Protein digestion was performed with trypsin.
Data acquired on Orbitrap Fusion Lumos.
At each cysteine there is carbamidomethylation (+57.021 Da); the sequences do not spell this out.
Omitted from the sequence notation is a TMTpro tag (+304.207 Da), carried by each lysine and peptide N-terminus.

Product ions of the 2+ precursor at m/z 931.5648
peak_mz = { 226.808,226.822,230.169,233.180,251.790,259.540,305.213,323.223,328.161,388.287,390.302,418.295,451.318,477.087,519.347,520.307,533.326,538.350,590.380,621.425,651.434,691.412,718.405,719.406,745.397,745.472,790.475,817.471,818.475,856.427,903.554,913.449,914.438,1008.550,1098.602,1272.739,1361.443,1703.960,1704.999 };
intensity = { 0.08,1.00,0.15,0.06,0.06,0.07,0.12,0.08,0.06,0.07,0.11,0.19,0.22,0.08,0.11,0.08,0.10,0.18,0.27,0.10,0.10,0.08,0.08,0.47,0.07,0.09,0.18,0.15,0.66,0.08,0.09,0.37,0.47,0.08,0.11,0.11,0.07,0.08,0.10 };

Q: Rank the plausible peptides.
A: LTAPENPALLSK
Certainty: firm

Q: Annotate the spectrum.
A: 590.380 is b3, 451.318 is y1, 418.295 is b1, 538.350 is y2, 305.213 is whole tag, 519.347 is b2, 390.302 is a1, 1098.602 is b8, 1272.739 is y9, 651.434 is y3

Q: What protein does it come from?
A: Uncharacterized protein (Bd0691, Q6MPZ7), residues 166 to 177.